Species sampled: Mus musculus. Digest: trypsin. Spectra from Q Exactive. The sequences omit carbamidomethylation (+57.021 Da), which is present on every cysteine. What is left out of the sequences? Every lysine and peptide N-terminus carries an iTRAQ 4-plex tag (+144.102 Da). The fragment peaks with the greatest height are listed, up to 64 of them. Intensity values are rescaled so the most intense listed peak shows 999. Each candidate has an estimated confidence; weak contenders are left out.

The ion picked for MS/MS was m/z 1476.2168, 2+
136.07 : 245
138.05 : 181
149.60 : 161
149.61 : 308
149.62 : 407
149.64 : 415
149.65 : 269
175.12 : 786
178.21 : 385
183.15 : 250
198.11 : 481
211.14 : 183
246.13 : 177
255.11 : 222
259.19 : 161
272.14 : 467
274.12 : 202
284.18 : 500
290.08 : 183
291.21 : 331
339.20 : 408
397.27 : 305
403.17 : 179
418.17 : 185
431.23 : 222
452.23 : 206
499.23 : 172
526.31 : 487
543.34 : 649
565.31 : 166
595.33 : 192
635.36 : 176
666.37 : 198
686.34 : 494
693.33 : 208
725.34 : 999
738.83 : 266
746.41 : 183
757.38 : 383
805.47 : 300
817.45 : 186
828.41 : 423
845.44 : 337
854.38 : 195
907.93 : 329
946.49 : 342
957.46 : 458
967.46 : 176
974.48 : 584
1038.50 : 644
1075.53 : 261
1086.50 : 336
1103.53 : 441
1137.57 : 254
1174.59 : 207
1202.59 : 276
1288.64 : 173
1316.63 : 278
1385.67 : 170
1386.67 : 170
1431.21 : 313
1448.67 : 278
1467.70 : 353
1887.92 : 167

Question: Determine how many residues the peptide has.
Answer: Peptide length = 23 residues.

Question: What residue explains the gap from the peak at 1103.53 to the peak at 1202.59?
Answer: The gap is 99.06, which matches valine (V), residue mass 99.07.

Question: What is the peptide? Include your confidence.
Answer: RLECAAEEVNCPLQVALECLYNR
Posterior probability: 0.99

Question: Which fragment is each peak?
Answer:
- y5, 725.34
- y1, 175.12
- b3, 543.34
- y8, 1038.50
- b7, 974.48
- b4-NH3, 686.34
- b3-NH3, 526.31
- y2-NH3, 272.14
- b15++, 957.46
- b8, 1103.53
- b6-NH3, 828.41
- internal-PLQ, 339.20
- b5-NH3, 757.38
- prec-NH3++, 1467.70
- a7, 946.49
- b6, 845.44
- b8-NH3, 1086.50
- b14++, 907.93
- b2-NH3, 397.27
- b10, 1316.63
- b9, 1202.59
- b11++, 738.83
- a8, 1075.53
- y9, 1137.57
- internal-PL-CO, 183.15
- imm(Y), 136.07
- a9, 1174.59
- y3, 452.23
- internal-CL, 274.12
- y6, 854.38
- a6, 817.45
- internal-EC, 290.08
- internal-PL, 211.14
- internal-LEC, 403.17
- internal-CL-CO, 246.13
- y7, 967.46
- a10, 1288.64
- internal-CPLQ, 499.23
- y4, 565.31

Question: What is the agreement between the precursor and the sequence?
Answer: The theoretical m/z is 1476.2183, which gives an error of -1.0 ppm.